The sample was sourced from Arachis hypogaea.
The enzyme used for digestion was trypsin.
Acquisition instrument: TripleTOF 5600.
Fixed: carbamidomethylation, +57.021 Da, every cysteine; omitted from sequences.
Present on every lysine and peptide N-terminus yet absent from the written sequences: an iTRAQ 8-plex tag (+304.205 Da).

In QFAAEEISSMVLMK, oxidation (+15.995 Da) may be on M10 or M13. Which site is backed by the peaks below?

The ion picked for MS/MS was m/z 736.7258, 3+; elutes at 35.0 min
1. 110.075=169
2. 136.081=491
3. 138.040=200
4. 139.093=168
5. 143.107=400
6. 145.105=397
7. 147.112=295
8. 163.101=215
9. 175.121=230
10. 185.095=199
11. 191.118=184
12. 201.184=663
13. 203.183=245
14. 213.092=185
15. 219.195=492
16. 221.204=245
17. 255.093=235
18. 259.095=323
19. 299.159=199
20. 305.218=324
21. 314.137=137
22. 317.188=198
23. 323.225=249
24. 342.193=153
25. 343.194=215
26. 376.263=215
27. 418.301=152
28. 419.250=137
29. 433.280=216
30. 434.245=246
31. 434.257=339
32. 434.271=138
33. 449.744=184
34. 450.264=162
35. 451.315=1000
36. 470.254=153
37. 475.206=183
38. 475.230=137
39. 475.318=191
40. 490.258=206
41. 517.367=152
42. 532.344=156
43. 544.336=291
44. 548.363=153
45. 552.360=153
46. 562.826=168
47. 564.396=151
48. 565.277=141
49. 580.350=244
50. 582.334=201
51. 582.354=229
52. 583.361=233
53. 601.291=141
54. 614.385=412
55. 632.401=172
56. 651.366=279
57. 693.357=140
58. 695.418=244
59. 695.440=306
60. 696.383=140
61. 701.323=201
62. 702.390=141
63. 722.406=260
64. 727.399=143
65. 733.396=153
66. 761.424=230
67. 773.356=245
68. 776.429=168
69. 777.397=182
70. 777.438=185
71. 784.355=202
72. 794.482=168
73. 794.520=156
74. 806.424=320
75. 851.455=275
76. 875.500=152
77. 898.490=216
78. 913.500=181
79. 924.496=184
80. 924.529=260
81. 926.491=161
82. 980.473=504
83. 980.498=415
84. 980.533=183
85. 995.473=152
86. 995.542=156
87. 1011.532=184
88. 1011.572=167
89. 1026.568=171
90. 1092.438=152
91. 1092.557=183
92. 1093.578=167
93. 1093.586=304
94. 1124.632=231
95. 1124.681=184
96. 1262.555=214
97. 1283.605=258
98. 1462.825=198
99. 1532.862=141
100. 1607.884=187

M10, not M13, is consistent with y2 at 582.354, y3 at 695.440 and y4 at 794.520. QFAAEEISSM[Oxidation]VLMK, modified at M10.

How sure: 99%
Peak labels:
451.32 → y1
980.50 → b6
806.42 → y12-17^2+
695.44 → y3
1093.59 → b7
651.37 → b3
851.46 → b5
722.41 → b4
924.53 → y5-17
580.35 → b2
582.35 → y2
794.52 → y4